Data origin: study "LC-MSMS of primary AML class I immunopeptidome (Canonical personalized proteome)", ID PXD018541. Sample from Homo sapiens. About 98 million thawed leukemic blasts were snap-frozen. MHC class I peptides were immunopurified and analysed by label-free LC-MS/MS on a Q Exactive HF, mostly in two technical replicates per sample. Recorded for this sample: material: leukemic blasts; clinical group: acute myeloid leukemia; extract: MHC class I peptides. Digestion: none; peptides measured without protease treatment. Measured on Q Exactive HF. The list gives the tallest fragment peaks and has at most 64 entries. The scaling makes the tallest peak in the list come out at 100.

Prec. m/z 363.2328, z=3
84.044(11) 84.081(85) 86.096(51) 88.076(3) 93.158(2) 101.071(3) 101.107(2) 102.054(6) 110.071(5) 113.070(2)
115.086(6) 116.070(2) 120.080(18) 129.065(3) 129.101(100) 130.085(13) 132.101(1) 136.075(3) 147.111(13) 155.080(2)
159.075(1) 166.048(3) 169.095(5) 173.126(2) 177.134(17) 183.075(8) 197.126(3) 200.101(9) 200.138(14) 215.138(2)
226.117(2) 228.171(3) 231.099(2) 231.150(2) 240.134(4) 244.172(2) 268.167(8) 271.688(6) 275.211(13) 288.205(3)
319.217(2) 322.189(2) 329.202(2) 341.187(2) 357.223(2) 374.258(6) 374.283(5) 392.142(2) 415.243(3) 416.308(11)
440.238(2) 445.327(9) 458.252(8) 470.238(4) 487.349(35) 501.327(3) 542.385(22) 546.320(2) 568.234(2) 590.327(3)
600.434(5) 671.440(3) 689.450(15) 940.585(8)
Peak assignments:
* 147.111 = y(1) +K
* 275.211 = y(2) +K
* 374.283 = y(3) +V
* 445.327 = y(4) +A
* 542.385 = y(5) +P
* 271.688 = y(5)^2
* 689.450 = y(6) +F
* 200.101 = b(2) +AQ
* 546.320 = b(5) +AKF
* 322.189 = b(6)^2 +P
* 130.085 = y(1)-NH3
* 183.075 = b(2)-NH3
* 357.223 = precursor-H2O^3
* 268.167 = int PAV
* 415.243 = int FPAV
* 84.044 = imm Q-NH3
* 84.081 = imm K-NH3
* 101.071 = imm Q
* 101.107 = imm K
* 120.080 = imm F
Match: AQAKFPAVKK
Match probability: 0.99
Chemical formula: C51H86N14O12
Calculated mass: 1086.6550 Da
Mass error: +19.8 ppm
Share of listed intensity explained: 42%
Bonds covered: 7 of 9
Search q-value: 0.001
Protein match: Protein furry homolog (FRY, Q5TBA9)
Position in protein: 236-245
Species: Homo sapiens
Observed mass: 1086.677 Da